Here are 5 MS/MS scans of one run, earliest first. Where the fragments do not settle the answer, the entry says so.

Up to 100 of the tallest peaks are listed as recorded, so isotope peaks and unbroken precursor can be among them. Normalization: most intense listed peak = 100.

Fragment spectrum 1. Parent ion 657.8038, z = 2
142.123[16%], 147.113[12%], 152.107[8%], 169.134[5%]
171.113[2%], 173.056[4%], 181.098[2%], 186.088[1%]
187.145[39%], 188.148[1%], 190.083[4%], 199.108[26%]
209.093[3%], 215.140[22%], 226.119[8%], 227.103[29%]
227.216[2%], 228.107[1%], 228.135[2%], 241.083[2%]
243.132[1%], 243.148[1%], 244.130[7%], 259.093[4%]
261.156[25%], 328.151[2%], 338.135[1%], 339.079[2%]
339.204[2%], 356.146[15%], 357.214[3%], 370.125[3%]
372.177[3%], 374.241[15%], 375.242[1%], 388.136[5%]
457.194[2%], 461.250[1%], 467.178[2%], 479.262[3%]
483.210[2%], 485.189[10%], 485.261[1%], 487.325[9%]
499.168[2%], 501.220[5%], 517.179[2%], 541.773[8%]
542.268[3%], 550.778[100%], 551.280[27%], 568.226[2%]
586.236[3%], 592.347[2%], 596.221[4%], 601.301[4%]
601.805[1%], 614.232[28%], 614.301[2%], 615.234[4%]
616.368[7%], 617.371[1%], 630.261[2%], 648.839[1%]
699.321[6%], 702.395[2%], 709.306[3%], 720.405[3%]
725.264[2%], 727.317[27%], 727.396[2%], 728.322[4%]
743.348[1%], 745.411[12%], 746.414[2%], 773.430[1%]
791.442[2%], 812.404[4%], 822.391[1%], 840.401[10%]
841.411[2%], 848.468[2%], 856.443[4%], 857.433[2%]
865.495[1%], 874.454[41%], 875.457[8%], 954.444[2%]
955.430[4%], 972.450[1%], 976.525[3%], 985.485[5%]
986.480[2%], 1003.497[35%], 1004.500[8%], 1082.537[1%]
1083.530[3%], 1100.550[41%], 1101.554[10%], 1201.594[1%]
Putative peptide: EIVHLQAGQC[+45.9877]GN
Probability correct: 40%
Next best: EIVHIQAGQC[+45.9877]GN, 40%; none of these, 20%
Explained peaks (top candidate): 173.056 (y(2)-NH3) | 190.083 (y(2)) | 215.140 (a(2)) | 243.132 (b(2)) | 339.079 (y(3)) | 461.250 (b(4)-H2O) | 479.262 (b(4)) | 592.347 (b(5)) | 702.395 (b(6)-H2O) | 720.405 (b(6)) | 773.430 (b(7)-H2O) | 791.442 (b(7)) | 848.468 (b(8)) | 976.525 (b(9))

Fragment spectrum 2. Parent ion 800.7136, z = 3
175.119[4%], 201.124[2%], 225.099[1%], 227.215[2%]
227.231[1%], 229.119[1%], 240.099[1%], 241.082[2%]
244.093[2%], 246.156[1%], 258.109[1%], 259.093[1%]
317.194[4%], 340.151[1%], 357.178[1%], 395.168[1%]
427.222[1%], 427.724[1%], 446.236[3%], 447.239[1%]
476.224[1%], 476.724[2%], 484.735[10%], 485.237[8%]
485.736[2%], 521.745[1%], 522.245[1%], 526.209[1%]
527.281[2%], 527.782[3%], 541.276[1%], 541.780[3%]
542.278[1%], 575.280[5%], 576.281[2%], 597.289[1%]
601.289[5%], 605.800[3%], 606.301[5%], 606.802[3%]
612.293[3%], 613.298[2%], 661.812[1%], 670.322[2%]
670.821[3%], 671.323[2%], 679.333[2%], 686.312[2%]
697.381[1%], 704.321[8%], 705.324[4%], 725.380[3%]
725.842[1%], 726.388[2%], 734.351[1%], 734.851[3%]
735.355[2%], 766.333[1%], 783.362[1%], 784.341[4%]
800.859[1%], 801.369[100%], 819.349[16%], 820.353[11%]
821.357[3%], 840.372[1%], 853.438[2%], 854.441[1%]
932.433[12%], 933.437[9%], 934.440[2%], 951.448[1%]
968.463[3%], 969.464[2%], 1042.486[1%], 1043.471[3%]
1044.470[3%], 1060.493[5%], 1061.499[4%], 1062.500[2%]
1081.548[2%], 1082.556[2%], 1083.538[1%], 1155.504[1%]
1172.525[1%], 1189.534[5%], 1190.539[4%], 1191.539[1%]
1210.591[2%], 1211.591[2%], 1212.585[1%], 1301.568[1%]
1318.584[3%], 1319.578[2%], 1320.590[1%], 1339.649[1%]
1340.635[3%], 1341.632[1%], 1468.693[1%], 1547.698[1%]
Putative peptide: KMQSHIQDLEEQLDEEEAAR with an M+1 precursor
Probability correct: 99%
Backbone bonds with an ion: 15 of 19
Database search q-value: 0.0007
Protein match: Myosin-10 isoform X1 (myh10, A0A8M3BA62)
Explained peaks: 175.119 (y(1)) | 225.099 (int(SH)) | 229.119 (b(4)-H2O^2+) | 240.099 (int(EQ-H2O)) | 241.082 (int(EE-H2O)) | 244.093 (int(QD)) | 246.156 (y(2)) | 258.109 (int(EQ)) | 259.093 (int(EE)) | 317.194 (y(3)) | 357.178 (int(IQD)) | 427.222 (b(7)^2+) | 427.724 (b(7)^2+ isotope) | 446.236 (y(4)) | 447.239 (y(4) isotope) | 476.224 (b(8)-NH3^2+) | 476.724 (b(8)-NH3^2+ isotope) | 484.735 (b(8)^2+) | 485.237 (b(8)^2+ isotope) | 485.736 (b(8)^2+ 2nd isotope) | 521.745 (y(9)-H2O^2+) | 522.245 (y(9)-H2O^2+ isotope) | 541.276 (b(9)^2+) | 541.780 (b(9)^2+ isotope) | 542.278 (b(9)^2+ 2nd isotope) | 575.280 (y(5)) | 576.281 (y(5) isotope) | 597.289 (b(10)-NH3^2+) | 605.800 (b(10)^2+) | 606.301 (b(10)^2+ isotope) | 606.802 (b(10)^2+ 2nd isotope) | 612.293 (b(5)) | 613.298 (b(5) isotope) | 661.812 (b(11)-NH3^2+) | 670.322 (b(11)^2+) | 670.821 (b(11)^2+ isotope) | 671.323 (b(11)^2+ 2nd isotope) | 686.312 (y(6)-H2O) | 697.381 (a(6)) | 704.321 (y(6)) | 705.324 (y(6) isotope) | 725.380 (b(6)) | 725.842 (b(12)-NH3^2+) | 726.388 (b(6) isotope) | 734.351 (b(12)^2+) | 734.851 (b(12)^2+ isotope) | 735.355 (b(12)^2+ 2nd isotope) | 819.349 (y(7)) | 820.353 (y(7) isotope) | 821.357 (y(7) 2nd isotope) | 853.438 (b(7)) | 854.441 (b(7) isotope) | 932.433 (y(8)) | 933.437 (y(8) isotope) | 934.440 (y(8) 2nd isotope) | 968.463 (b(8)) | 969.464 (b(8) isotope) | 1042.486 (y(9)-H2O) | 1043.471 (y(9)-NH3) | 1044.470 (y(9)-NH3 isotope) | 1060.493 (y(9)) | 1061.499 (y(9) isotope) | 1062.500 (y(9) 2nd isotope) | 1081.548 (b(9)) | 1082.556 (b(9) isotope) | 1189.534 (y(10)) | 1190.539 (y(10) isotope) | 1191.539 (y(10) 2nd isotope) | 1210.591 (b(10)) | 1211.591 (b(10) isotope) | 1212.585 (b(10) 2nd isotope) | 1318.584 (y(11)) | 1319.578 (y(11) isotope) | 1320.590 (y(11) 2nd isotope)

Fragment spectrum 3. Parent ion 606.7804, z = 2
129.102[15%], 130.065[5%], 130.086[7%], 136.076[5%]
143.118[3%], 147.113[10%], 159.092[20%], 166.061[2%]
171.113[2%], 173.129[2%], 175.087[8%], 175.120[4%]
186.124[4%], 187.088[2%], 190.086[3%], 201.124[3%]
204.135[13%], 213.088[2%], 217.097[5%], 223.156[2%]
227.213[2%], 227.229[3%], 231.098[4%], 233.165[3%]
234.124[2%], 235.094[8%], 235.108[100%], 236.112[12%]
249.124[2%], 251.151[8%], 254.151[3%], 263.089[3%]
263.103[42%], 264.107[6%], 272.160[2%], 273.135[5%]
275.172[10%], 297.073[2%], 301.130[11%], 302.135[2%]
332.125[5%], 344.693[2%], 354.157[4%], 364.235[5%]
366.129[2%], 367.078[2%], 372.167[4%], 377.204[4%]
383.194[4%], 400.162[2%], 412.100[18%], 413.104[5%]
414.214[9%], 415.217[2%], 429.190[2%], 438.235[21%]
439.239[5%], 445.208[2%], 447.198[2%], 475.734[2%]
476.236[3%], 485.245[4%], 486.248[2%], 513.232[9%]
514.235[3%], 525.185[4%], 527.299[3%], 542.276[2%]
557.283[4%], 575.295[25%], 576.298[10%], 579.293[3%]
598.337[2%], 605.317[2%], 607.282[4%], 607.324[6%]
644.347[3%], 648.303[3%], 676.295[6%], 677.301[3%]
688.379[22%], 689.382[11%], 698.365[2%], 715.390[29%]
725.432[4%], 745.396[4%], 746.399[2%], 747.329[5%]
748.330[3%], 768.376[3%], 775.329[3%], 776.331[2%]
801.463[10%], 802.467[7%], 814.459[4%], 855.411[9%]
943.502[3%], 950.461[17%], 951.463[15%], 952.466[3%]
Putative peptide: DFC[+45.9877]IIHYAGK
Probability correct: 90%
Explained peaks: 129.102 (y(1)-H2O) | 130.086 (y(1)-NH3) | 136.076 (imm. Y) | 147.113 (y(1)) | 186.124 (y(2)-H2O) | 204.135 (y(2)) | 223.156 (int(IH-CO)) | 235.094 (int(C[+45.9877]I-CO)) | 235.108 (a(2)) | 236.112 (a(2) isotope) | 251.151 (int(IH)) | 263.089 (int(C[+45.9877]I)) | 263.103 (b(2)) | 264.107 (b(2) isotope) | 273.135 (int(HY-CO)) | 275.172 (y(3)) | 297.073 (int(FC[+45.9877])) | 301.130 (int(HY)) | 302.135 (int(HY) isotope) | 344.693 (y(6)^2+) | 364.235 (int(IIH)) | 372.167 (int(HYA)) | 412.100 (b(3)) | 413.104 (b(3) isotope) | 414.214 (int(IHY)) | 415.217 (int(IHY) isotope) | 429.190 (int(HYAG)) | 438.235 (y(4)) | 439.239 (y(4) isotope) | 475.734 (y(8)^2+) | 513.232 (int(C[+45.9877]IIH)) | 514.235 (int(C[+45.9877]IIH) isotope) | 525.185 (b(4)) | 527.299 (int(IIHY)) | 575.295 (y(5)) | 576.298 (y(5) isotope) | 688.379 (y(6)) | 689.382 (y(6) isotope) | 747.329 (a(6)) | 748.330 (a(6) isotope) | 775.329 (b(6)) | 776.331 (b(6) isotope) | 801.463 (y(7)) | 802.467 (y(7) isotope) | 950.461 (y(8)) | 951.463 (y(8) isotope) | 952.466 (y(8) 2nd isotope)

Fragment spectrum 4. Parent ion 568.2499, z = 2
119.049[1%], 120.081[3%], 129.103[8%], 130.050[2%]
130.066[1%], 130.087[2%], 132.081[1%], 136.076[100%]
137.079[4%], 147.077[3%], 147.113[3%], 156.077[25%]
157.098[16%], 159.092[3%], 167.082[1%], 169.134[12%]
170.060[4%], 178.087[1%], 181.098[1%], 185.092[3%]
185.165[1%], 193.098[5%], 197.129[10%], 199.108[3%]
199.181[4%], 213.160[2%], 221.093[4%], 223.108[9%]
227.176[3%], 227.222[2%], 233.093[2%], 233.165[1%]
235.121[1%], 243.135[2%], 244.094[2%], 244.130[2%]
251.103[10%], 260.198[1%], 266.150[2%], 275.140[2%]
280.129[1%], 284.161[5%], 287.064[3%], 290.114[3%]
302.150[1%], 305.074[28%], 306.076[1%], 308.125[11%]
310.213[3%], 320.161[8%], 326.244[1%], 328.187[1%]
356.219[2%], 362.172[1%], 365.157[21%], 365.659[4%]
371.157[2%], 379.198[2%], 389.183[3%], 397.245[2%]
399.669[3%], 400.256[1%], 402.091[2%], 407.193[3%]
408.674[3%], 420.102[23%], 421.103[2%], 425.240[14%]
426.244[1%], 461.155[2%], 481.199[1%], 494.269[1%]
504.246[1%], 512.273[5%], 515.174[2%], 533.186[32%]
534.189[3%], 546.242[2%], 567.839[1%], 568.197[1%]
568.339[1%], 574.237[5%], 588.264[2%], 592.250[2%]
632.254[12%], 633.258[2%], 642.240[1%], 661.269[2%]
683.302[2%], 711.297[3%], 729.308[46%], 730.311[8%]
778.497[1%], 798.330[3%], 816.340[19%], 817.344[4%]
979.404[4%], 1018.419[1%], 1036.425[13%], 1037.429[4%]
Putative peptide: VGYSPVLDC[+45.9877]H
Probability correct: 90%
Protein match: Elongation factor 1-alpha (eef1a1l3, Q7ZWA1)
Explained peaks: 129.103 (a(2)) | 136.076 (imm. Y) | 137.079 (imm. Y isotope) | 156.077 (y(1)) | 157.098 (b(2)) | 167.082 (int(SP-H2O)) | 169.134 (int(PV-CO)) | 185.092 (int(SP)) | 185.165 (int(VL-CO)) | 193.098 (int(GY-CO)) | 197.129 (int(PV)) | 213.160 (int(VL)) | 221.093 (int(GY)) | 223.108 (int(YS-CO)) | 233.093 (int(YS-H2O)) | 251.103 (int(YS)) | 266.150 (int(SPV-H2O)) | 284.161 (int(SPV)) | 287.064 (y(2)-H2O) | 290.114 (int(GYS-H2O)) | 302.150 (b(3)-H2O) | 305.074 (y(2)) | 306.076 (y(2) isotope) | 308.125 (int(GYS)) | 310.213 (int(PVL)) | 320.161 (b(3)) | 328.187 (int(VLD)) | 365.157 (y(6)^2+) | 365.659 (y(6)^2+ isotope) | 379.198 (a(4)) | 389.183 (b(4)-H2O) | 397.245 (int(SPVL)) | 399.669 (y(7)-H2O^2+) | 402.091 (y(3)-H2O) | 407.193 (b(4)) | 408.674 (y(7)^2+) | 420.102 (y(3)) | 421.103 (y(3) isotope) | 425.240 (int(PVLD)) | 426.244 (int(PVLD) isotope) | 481.199 (y(8)-H2O^2+) | 504.246 (b(5)) | 515.174 (y(4)-H2O) | 533.186 (y(4)) | 534.189 (y(4) isotope) | 574.237 (int(PVLDC[+45.9877])) | 632.254 (y(5)) | 633.258 (y(5) isotope) | 711.297 (y(6)-H2O) | 729.308 (y(6)) | 730.311 (y(6) isotope) | 798.330 (y(7)-H2O) | 816.340 (y(7)) | 817.344 (y(7) isotope) | 979.404 (y(8)) | 1018.419 (y(9)-H2O) | 1036.425 (y(9)) | 1037.429 (y(9) isotope)

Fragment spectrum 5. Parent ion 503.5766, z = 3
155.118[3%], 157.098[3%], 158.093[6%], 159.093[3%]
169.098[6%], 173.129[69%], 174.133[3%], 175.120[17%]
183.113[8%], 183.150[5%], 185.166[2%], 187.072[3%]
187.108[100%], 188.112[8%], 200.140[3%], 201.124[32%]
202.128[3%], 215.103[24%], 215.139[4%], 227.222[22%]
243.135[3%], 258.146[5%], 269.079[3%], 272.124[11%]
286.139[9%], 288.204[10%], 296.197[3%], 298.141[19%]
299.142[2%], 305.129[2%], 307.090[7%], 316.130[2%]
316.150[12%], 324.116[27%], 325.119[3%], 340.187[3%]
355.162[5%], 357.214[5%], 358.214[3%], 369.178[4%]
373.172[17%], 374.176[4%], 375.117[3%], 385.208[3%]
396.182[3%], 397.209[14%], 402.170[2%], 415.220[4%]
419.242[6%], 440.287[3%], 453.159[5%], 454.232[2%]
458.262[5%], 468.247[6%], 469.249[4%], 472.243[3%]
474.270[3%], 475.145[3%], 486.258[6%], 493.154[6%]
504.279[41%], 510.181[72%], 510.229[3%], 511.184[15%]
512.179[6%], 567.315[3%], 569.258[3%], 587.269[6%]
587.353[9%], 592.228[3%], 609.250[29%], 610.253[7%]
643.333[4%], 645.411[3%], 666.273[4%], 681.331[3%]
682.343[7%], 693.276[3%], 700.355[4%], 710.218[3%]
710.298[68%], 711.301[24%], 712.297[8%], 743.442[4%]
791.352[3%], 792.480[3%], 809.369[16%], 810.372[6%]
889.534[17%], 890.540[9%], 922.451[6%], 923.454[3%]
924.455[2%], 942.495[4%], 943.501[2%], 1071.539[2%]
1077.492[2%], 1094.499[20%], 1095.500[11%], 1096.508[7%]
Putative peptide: DVTVGDIVTVGEC[+45.9877]R
Probability correct: 90%
Protein match: Small ribosomal subunit protein uS17 (rps11, Q7ZV05)
Explained peaks: 157.098 (int(VG)) | 158.093 (y(1)-NH3) | 173.129 (int(VT-CO)) | 174.133 (int(VT-CO) isotope) | 175.120 (y(1)) | 183.113 (int(VT-H2O)) | 187.072 (int(GE)) | 187.108 (a(2)) | 188.112 (a(2) isotope) | 201.124 (int(VT)) | 202.128 (int(VT) isotope) | 215.103 (b(2)) | 258.146 (int(TVG)) | 272.124 (int(VGD)) | 286.139 (int(GDI)) | 298.141 (b(3)-H2O) | 299.142 (b(3)-H2O isotope) | 305.129 (y(5)^2+) | 307.090 (y(2)-NH3) | 316.150 (b(3)) | 324.116 (y(2)) | 325.119 (y(2) isotope) | 357.214 (int(VTVG)) | 373.172 (int(TVGD)) | 374.176 (int(TVGD) isotope) | 385.208 (int(VGDI)) | 396.182 (y(7)-H2O^2+) | 397.209 (b(4)-H2O) | 415.220 (b(4)) | 453.159 (y(3)) | 454.232 (b(5)-H2O) | 472.243 (b(5)) | 493.154 (y(4)-NH3) | 510.181 (y(4)) | 511.184 (y(4) isotope) | 569.258 (b(6)-H2O) | 587.269 (b(6)) | 592.228 (y(5)-NH3) | 609.250 (y(5)) | 610.253 (y(5) isotope) | 682.343 (b(7)-H2O) | 693.276 (y(6)-NH3) | 700.355 (b(7)) | 710.298 (y(6)) | 711.301 (y(6) isotope) | 791.352 (y(7)-H2O) | 809.369 (y(7)) | 810.372 (y(7) isotope) | 922.451 (y(8)) | 923.454 (y(8) isotope) | 924.455 (y(8) 2nd isotope) | 1094.499 (y(10)) | 1095.500 (y(10) isotope) | 1096.508 (y(10) 2nd isotope)

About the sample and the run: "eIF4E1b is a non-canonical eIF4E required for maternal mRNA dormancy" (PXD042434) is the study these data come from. Organism: Danio rerio. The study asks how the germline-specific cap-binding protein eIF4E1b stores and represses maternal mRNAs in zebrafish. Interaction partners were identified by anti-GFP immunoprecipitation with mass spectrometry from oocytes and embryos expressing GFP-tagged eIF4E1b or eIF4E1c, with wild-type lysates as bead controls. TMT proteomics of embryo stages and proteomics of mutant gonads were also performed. Proteins were proteolysed with trypsin. Method used for fragmentation: HCD.